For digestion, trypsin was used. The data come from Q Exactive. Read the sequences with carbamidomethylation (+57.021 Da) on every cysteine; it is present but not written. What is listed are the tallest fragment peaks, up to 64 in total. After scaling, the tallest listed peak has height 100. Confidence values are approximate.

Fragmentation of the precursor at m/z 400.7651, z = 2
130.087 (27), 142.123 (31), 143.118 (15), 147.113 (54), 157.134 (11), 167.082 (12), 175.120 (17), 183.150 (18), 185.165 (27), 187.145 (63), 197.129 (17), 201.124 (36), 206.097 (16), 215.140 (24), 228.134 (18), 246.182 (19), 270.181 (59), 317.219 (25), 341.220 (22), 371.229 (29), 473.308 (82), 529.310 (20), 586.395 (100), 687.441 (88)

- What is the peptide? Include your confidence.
  1. LTIK(fo)AVK, 0.90

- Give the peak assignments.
  m/z 586.395: y5
m/z 687.441: y6
m/z 473.308: y4
m/z 187.145: a2
m/z 270.181: internal IK(fo)
m/z 147.113: y1
m/z 371.229: internal TIK(fo)
m/z 130.087: y1-NH3
m/z 317.219: y3
m/z 215.140: b2
m/z 341.220: internal IK(fo)A
m/z 246.182: y2
m/z 228.134: internal K(fo)A
m/z 197.129: b2-H2O

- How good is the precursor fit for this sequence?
  That is an error of -1.4 ppm, since the calculated m/z is 400.7656.